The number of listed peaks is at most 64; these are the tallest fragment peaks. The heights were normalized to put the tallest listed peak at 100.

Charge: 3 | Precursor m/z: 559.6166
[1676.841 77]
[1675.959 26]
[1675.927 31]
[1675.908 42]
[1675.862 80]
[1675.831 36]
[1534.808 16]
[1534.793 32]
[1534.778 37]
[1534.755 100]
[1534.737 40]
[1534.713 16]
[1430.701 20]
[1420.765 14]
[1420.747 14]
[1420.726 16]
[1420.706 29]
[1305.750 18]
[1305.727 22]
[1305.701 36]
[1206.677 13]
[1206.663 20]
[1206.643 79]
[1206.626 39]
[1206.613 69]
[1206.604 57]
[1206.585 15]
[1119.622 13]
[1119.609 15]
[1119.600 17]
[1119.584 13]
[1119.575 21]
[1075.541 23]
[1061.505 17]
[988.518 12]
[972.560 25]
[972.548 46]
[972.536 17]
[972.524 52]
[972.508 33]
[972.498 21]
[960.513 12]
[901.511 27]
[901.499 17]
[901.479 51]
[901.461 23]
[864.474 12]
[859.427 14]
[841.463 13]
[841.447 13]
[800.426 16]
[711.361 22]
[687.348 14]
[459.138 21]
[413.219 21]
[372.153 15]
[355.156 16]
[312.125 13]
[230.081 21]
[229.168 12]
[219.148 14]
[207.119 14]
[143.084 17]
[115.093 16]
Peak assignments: 687.348: y5, 800.426: y6, 901.499: y7, 972.524: y8, 1119.600: y9, 1206.626: y10, 1305.701: y11, 1420.726: y12, 1534.755: y13, 143.084: b2, 372.153: b4, 1430.701: b13, 1676.841: precursor
Putative IDs:
1. AANDVSFATIRFHDL, probability 99%
Calculated mass: 1675.8318 Da; Mass error: -2.3 ppm; Explained intensity: 25%; Cleavages seen: 10 of 14; Protein match: Signal transducer and activator of transcription 1-alpha/beta (STAT1, P42224); Position in protein: 46-60; Species: Homo sapiens; Residues the ladder does not order: R11-H13, D14-L15

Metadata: Species of origin: Homo sapiens. No protease was added before measurement. Tandem mass spectra were obtained on TripleTOF 5600.